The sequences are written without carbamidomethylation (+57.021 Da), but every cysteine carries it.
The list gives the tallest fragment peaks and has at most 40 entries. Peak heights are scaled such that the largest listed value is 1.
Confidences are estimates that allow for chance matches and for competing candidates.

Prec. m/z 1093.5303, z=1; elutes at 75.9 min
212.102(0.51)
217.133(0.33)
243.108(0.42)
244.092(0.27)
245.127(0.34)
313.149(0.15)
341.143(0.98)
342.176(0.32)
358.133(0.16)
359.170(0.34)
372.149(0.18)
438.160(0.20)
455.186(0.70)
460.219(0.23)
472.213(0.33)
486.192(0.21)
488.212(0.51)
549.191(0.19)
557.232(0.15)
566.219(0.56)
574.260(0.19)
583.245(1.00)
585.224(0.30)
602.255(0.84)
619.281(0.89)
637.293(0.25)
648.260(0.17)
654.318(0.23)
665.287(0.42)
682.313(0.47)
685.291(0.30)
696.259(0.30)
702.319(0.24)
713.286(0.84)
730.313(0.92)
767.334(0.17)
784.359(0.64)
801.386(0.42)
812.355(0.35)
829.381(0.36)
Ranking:
1. FPNENQVVF (0.99)
Molecular formula: C51H72N12O15
Calculated mass: 1092.5240 Da
Matched intensity: 62%
Bond coverage: 6 of 8
Protein match: Endoplasmic reticulum resident protein 44 (ERP44, Q9BS26)
Observed mass: 1092.523 Da
Stretches of unproven order: F1-P2, V8-F9
Peak labels: 217.133: a2, 245.127: b2, 341.143: internal PNE, 342.176: internal NQV, 358.133: internal NEN, 359.170: b3, 372.149: internal ENQ, 455.186: internal PNEN, 460.219: a4, 486.192: internal NENQ, 488.212: b4, 574.260: a5, 583.245: internal PNENQ, 585.224: b5-NH3, 602.255: b5, 682.313: internal PNENQV, 702.319: a6, 713.286: b6-NH3, 730.313: b6, 801.386: a7, 812.355: b7-NH3, 829.381: b7

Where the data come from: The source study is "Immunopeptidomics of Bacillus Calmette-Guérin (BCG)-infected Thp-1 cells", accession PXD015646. Sample details: organism: Homo sapiens infected with Mycobacterium bovis BCG; strain: THP-1; material: macrophage-like cells (PMA-differentiated); treatment: infection with BCG-GFP; extract: HLA class I-bound peptides (W6/32 immunoprecipitation); fraction: pooled odd HPLC fractions. These peptides were analyzed without prior protease digestion. The instrument used was Orbitrap Fusion Lumos.